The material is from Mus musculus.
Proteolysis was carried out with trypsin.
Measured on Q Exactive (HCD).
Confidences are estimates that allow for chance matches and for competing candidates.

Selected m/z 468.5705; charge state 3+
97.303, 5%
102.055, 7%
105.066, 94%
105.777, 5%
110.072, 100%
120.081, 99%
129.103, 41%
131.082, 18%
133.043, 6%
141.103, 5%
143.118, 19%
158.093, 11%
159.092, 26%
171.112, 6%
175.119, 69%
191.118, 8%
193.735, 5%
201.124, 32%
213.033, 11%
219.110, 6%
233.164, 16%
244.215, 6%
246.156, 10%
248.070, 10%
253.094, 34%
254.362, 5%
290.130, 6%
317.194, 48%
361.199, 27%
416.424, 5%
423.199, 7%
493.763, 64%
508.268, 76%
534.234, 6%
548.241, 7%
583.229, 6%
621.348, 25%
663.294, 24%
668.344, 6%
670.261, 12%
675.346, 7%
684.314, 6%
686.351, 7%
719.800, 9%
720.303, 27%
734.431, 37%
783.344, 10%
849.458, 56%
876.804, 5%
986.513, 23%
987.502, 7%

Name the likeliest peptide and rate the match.
SC[Carbamidomethyl]AVHDLIFWR
Assignment confidence: very high

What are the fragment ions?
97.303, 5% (n/a)
102.055, 7% (n/a)
105.066, 94% (n/a)
105.777, 5% (n/a)
110.072, 100% (imm. H)
120.081, 99% (imm. F)
129.103, 41% (n/a)
131.082, 18% (n/a)
133.043, 6% (imm. C(cam))
141.103, 5% (n/a)
143.118, 19% (int. AV-CO)
158.093, 11% (y1-NH3)
159.092, 26% (imm. W)
171.112, 6% (int. AV)
175.119, 69% (y1)
191.118, 8% (n/a)
193.735, 5% (n/a)
201.124, 32% (n/a)
213.033, 11% (n/a)
219.110, 6% (n/a)
233.164, 16% (n/a)
244.215, 6% (n/a)
246.156, 10% (n/a)
248.070, 10% (b2)
253.094, 34% (int. HD)
254.362, 5% (n/a)
290.130, 6% (n/a)
317.194, 48% (n/a)
361.199, 27% (y2)
416.424, 5% (n/a)
423.199, 7% (int. AVHD)
493.763, 64% (y7²⁺)
508.268, 76% (y3)
534.234, 6% (n/a)
548.241, 7% (n/a)
583.229, 6% (n/a)
621.348, 25% (y4)
663.294, 24% (n/a)
668.344, 6% (n/a)
670.261, 12% (b6)
675.346, 7% (n/a)
684.314, 6% (n/a)
686.351, 7% (n/a)
719.800, 9% (n/a)
720.303, 27% (n/a)
734.431, 37% (y5)
783.344, 10% (b7)
849.458, 56% (y6)
876.804, 5% (n/a)
986.513, 23% (y7)
987.502, 7% (n/a)

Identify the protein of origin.
Isoform 3 of Reticulon-3 (Rtn3, Q9ES97-3), residues 46 to 56.

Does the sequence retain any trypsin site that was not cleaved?
No site was missed.